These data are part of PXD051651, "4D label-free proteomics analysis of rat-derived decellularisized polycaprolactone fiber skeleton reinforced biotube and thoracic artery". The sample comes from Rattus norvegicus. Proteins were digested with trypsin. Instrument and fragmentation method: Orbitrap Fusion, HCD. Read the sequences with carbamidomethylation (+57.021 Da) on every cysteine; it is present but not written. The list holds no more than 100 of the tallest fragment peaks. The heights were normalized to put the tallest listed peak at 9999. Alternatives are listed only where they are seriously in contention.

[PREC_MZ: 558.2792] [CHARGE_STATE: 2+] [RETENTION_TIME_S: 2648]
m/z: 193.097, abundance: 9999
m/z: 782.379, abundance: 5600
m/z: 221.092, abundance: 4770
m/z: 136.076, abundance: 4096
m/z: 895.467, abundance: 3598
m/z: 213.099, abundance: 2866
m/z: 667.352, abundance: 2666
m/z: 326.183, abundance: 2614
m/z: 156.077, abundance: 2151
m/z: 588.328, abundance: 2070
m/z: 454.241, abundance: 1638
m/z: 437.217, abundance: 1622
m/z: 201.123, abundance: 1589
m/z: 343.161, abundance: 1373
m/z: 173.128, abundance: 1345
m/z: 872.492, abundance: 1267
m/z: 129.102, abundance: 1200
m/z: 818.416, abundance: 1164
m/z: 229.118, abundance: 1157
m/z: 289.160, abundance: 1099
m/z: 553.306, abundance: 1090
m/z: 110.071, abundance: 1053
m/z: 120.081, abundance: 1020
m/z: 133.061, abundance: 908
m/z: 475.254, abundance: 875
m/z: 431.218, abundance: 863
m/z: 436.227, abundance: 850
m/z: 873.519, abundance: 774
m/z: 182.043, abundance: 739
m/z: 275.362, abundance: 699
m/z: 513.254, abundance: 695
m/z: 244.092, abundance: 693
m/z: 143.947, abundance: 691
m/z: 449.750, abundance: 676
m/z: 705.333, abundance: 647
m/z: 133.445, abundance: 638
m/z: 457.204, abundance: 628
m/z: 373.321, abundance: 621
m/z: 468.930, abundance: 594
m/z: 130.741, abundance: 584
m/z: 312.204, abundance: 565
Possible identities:
1) GYLDNVQLGH [0.99]
Modifications: none
Formula: C49H74N14O16
Calculated monoisotopic mass: 1114.5407 Da
Precursor error: +2.8 ppm
Share of listed intensity explained: 71%
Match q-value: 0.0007
Organism: Rattus norvegicus
Order taken from the database: G1-Y2
Peaks accounted for:
ion	m/z
a2	193.097
y7	782.379
b2	221.092
immonium Y	136.076
y8	895.467
y2	213.099
y6	667.352
y3	326.183
y1	156.077
y4	454.241
y4-NH3	437.217
internal LD-CO	201.123
internal LDN	343.161
internal LD	229.118
y5	553.306
immonium H	110.071
y4-H2O	436.227
internal DNVQ	457.204